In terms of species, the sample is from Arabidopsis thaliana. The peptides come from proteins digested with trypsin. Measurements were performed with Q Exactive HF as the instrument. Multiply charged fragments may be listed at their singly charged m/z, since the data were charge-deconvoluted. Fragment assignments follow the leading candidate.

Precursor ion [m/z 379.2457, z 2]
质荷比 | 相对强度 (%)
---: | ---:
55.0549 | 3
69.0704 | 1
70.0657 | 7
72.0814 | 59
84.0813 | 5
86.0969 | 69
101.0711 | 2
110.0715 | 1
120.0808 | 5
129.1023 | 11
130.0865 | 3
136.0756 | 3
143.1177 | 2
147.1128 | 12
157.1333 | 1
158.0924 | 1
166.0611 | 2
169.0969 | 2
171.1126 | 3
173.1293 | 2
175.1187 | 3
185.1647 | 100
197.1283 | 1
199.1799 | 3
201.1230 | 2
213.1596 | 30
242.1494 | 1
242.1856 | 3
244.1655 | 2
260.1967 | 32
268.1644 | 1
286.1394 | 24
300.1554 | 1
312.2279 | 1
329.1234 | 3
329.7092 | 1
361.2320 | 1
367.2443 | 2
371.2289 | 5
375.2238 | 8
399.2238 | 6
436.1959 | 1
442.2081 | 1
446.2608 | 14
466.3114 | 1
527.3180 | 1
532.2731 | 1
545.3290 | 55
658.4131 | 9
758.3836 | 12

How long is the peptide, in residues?
Residue count: 7.

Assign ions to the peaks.
147.1128 y1 +K
260.1967 y2 +L
375.2238 y3 +D
446.2608 y4 +A
545.3290 y5 +V
658.4131 y6 +I
329.7092 y6++
213.1596 b2 +VI
312.2279 b3 +V
129.1023 y1-H2O
130.0865 y1-NH3
242.1856 y2-H2O
527.3180 y5-H2O
185.1647 a2
143.1177 int(VA-CO)
171.1126 int(VA)
286.1394 int(VAD)
300.1554 int(ADL)
399.2238 int(IVAD)
72.0814 imm. V
84.0813 imm. K-NH3
86.0969 imm. L/I

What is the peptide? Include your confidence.
VIVADLK
Estimated probability: 0.99